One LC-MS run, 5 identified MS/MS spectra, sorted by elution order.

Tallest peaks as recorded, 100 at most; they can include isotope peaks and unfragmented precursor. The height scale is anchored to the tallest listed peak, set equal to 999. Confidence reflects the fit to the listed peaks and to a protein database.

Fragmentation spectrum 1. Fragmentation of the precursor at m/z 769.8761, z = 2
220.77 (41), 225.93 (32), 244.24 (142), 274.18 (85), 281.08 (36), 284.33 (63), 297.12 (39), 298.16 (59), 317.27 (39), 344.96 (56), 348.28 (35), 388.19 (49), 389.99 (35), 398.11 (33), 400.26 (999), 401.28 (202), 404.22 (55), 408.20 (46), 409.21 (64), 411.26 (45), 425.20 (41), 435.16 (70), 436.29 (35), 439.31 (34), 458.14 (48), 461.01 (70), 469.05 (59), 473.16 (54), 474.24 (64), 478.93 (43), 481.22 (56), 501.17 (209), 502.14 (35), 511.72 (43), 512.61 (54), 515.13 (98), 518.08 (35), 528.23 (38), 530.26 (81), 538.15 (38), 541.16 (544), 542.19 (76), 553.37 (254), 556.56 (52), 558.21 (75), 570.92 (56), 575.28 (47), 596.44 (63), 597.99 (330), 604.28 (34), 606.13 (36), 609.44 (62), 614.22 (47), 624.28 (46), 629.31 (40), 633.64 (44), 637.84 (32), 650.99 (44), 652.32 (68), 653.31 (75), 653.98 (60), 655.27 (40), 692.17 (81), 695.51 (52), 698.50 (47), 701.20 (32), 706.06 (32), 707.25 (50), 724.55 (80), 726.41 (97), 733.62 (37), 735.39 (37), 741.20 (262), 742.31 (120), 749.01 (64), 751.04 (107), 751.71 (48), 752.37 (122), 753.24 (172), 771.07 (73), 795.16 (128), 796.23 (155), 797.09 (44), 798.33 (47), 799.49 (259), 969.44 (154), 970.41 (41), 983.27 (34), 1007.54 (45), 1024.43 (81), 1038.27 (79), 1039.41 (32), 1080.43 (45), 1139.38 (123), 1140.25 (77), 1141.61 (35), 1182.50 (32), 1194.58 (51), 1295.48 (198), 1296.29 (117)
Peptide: ASADPQGNPWDPKR
Chance of being right: 0.99
Elemental formula: C66H99N21O22; Explained intensity: 30%; Order not shown by the fragments: A1-D4, P5-Q6, G7-N8, P9-W10, P12-R14
Identified fragments: 400.26 y3, 515.13 y4, 798.33 y6, 969.44 y8, 1194.58 y10, 597.99 y10++, 741.20 b8, 1024.43 b10, 1139.38 b11, 1080.43 y9-NH3, 401.28 y3 isotope, 742.31 b8 isotope, 970.41 y8 isotope, 1140.25 b11 isotope

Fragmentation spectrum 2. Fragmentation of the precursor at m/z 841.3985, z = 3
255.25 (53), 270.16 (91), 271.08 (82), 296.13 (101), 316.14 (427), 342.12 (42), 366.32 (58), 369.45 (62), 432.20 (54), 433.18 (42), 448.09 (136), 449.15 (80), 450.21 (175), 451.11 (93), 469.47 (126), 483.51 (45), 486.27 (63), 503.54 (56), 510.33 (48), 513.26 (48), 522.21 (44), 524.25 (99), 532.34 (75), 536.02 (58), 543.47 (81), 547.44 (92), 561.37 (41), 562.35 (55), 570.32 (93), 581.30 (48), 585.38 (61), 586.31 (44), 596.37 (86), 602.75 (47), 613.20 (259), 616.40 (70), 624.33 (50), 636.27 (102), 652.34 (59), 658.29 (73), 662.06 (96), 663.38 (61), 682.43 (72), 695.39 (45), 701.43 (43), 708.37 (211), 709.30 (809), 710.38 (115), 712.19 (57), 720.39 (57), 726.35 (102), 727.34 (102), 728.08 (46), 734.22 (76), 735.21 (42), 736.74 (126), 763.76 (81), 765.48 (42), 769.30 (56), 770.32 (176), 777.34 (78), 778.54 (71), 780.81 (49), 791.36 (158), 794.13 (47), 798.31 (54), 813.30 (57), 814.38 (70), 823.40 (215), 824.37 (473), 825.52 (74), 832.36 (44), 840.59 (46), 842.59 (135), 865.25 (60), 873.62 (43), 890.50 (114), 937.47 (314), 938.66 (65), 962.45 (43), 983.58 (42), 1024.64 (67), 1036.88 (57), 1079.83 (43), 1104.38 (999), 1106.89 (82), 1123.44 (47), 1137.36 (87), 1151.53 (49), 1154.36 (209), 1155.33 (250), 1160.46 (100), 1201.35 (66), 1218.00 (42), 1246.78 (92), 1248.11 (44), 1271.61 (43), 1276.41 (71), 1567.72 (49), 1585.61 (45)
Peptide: DVTPDATLAVADREMPGFGEQM[Oxidation]R
Chance of being right: 0.99
Elemental formula: C105H168N30O38S2; Explained intensity: 33%; Order not shown by the fragments: D1-V2, P4-A6, T7-L8, A9-V10, A11-D12, P16-F18, G19-E20, Q21-R23
Identified fragments: 450.21 y3, 636.27 y5, 937.47 y8, 469.47 y8++, 962.45 y17++, 1104.38 y20++, 736.74 y20+++, 1154.36 y21++, 316.14 b3, 813.30 b8, 983.58 b10, 585.38 b12++, 663.38 b13++, 728.08 b14++, 1585.61 b15, 432.20 y3-H2O, 823.40 y7-NH3, 581.30 b6-H2O, 1151.53 b12-H2O, 1567.72 b15-H2O, 770.32 y13++ or y21+++, 938.66 y8 isotope

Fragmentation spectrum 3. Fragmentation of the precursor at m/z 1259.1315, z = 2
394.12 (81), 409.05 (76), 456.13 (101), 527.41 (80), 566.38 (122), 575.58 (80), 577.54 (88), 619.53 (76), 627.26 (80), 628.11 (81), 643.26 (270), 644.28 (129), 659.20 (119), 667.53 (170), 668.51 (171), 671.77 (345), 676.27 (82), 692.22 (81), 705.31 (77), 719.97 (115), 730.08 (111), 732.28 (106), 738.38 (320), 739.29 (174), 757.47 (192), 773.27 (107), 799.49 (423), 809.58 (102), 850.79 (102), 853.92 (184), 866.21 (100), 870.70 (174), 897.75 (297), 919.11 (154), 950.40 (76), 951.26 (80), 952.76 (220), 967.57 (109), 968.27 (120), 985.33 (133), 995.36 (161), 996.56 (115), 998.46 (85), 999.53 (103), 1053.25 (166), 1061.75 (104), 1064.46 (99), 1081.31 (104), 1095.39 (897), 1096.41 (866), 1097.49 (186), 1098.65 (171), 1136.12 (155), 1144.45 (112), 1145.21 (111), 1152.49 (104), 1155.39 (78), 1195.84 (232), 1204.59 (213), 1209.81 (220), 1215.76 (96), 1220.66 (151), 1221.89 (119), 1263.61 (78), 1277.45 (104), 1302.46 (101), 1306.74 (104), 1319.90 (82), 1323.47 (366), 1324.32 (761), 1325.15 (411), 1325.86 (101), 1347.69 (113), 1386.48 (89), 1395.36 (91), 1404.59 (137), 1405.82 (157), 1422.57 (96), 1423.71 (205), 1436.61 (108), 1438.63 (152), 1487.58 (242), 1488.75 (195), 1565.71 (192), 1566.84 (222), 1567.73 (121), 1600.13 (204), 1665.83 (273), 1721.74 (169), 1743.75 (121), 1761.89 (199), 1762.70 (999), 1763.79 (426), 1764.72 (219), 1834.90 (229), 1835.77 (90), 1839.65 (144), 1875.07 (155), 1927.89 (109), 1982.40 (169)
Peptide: ETPQTQAPVEIDIPEAQGGFFSR
Chance of being right: 0.90
Elemental formula: C111H169N29O38; Explained intensity: 17%; Order not shown by the fragments: E1-Q4, T5-A7, P8-V9, D12-I13, E15-F20, F21-R23
Identified fragments: 409.05 y3, 998.46 y9, 1095.39 y10, 1323.47 y12, 1436.61 y13, 1565.71 y14, 1761.89 y16, 456.13 b4, 1081.31 b10, 1422.57 b13, 738.38 b7-H2O, 1064.46 b10-NH3, 1404.59 b13-H2O, 1566.84 y14 isotope

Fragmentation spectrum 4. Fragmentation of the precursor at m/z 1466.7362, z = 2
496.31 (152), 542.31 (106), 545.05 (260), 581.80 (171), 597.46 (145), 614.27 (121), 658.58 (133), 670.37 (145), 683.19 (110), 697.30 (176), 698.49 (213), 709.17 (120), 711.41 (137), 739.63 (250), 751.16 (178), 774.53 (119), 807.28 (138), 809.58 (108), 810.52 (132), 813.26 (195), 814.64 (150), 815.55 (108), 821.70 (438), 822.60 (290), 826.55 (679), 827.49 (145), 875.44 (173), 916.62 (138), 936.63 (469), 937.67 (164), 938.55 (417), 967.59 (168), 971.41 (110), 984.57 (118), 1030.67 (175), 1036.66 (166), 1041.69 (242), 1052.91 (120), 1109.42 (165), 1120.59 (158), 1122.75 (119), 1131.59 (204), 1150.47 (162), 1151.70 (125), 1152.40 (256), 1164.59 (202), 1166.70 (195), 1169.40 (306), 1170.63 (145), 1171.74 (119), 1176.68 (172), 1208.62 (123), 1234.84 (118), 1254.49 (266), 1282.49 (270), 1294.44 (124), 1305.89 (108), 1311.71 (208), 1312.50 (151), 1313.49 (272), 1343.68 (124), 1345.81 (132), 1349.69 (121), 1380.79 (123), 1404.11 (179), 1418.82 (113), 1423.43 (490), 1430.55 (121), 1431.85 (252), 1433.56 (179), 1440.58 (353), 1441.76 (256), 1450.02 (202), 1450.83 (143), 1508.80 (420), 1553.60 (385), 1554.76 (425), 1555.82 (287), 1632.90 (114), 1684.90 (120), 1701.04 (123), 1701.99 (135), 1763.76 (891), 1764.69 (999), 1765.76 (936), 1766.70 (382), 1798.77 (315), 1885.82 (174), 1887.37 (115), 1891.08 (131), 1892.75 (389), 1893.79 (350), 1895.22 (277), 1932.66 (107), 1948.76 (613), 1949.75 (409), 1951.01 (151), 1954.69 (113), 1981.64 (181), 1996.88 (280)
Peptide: LVEEGAQVSAGQPILEM[Oxidation]DLDYLNANAR
Chance of being right: 0.90
Elemental formula: C125H202N34O45S; Explained intensity: 33%; Order not shown by the fragments: L1-V8, S9-A10, G11-Q12, P13-I14, D18-L19, D20-L22, N23-R27
Identified fragments: 545.05 y5, 936.63 y8, 1164.59 y10, 1311.71 y11, 1440.58 y12, 1553.60 y13, 1763.76 y15, 1948.76 y17, 826.55 b8, 984.57 b10, 1169.40 b12, 1996.88 b19, 1294.44 y11-NH3, 709.17 b7-H2O, 1152.40 b12-NH3, 827.49 b8 isotope, 937.67 y8 isotope, 1441.76 y12 isotope, 1554.76 y13 isotope, 1764.69 y15 isotope, 1949.75 y17 isotope

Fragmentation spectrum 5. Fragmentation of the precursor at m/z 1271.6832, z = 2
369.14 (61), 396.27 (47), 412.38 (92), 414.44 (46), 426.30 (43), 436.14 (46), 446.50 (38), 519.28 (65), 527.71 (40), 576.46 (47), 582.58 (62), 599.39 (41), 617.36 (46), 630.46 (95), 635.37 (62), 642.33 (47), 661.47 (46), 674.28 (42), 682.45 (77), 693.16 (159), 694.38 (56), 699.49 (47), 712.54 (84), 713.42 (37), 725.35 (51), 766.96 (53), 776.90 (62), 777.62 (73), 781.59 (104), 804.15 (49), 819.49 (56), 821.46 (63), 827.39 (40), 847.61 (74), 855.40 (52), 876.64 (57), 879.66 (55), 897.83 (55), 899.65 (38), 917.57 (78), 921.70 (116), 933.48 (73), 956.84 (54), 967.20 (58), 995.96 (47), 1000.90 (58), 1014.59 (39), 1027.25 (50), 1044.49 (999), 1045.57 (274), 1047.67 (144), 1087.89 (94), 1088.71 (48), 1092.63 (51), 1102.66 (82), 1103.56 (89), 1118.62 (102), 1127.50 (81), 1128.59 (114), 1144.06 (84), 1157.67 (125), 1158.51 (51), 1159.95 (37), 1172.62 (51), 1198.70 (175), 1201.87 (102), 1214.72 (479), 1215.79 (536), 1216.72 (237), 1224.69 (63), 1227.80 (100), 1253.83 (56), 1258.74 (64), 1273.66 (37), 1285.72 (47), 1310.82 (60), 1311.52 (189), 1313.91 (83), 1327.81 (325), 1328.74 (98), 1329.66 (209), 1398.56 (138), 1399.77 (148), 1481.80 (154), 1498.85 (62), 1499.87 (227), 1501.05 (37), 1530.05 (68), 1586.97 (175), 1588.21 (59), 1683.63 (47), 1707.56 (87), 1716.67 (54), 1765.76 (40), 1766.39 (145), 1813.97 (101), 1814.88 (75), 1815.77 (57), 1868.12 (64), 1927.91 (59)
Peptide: SMNVPTVNLGMALGLPAVTETWIK
Chance of being right: 0.99
Elemental formula: C114H188N28O33S2; Explained intensity: 45%; Order not shown by the fragments: S1-T6, N8-L9, P16-A17, T19-T21, W22-K24
Identified fragments: 446.50 y3, 777.62 y6, 876.64 y7, 1044.49 y9, 1157.67 y10, 1214.72 y11, 1327.81 y12, 1398.56 y13, 1530.05 y14, 1586.97 y15, 1813.97 y17, 630.46 b6, 1215.79 b12, 1498.85 b15, 712.54 b7-NH3, 1127.50 b11-NH3, 1198.70 b12-NH3, 1481.80 b15-NH3, 713.42 b7-NH3 isotope, 1045.57 y9 isotope, 1158.51 y10 isotope, 1216.72 b12 isotope, 1814.88 y17 isotope

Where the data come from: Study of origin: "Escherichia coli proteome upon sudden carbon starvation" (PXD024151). Species of origin: Escherichia coli. Protease: trypsin. The instrument in this experiment was LTQ Orbitrap Elite; ions were fragmented by CID. MS2 resolution: low (0.5 m/z tolerance).